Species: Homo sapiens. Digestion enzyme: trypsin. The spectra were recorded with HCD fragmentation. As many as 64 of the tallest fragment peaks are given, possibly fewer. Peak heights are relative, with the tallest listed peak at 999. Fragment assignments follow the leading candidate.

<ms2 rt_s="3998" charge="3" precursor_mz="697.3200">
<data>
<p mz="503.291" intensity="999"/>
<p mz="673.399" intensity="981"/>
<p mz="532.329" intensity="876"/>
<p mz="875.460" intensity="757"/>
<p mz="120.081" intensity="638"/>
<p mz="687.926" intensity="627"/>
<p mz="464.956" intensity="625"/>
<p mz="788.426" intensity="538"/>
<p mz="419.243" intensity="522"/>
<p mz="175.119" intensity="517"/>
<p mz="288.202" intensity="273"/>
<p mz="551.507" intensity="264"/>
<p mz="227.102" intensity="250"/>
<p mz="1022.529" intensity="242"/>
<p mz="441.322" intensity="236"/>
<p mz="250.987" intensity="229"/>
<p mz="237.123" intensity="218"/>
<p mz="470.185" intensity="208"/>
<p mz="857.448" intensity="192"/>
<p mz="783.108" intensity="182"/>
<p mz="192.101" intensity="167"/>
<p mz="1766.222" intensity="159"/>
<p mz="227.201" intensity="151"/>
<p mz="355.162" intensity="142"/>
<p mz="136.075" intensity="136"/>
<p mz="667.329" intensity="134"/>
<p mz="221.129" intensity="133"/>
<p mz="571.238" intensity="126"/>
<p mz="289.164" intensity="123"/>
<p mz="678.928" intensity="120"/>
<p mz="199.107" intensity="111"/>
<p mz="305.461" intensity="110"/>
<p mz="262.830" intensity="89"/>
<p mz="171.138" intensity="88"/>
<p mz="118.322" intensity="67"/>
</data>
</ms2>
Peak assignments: y(1) +R (175.119), y(2) +N (289.164), y(4) +TL (503.291), y(6) +GL (673.399), y(7) +D (788.426), y(8) +S (875.460), y(9) +F (1022.529), y(8)-H2O (857.448), a(2) (237.123), internal-TP (199.107), internal-PE (227.102), immonium F (120.081), immonium Y (136.075)
Peptide: YTPEQ[+0.9840]DTMTFSDGLTLNR
Match confidence: 45%
Close rivals: YTPEQDTMTFSDGLTLNR isolated at M+1 45%
Deamidation and a 13C precursor both add about 1 Da.
Observed mass: 2088.938 Da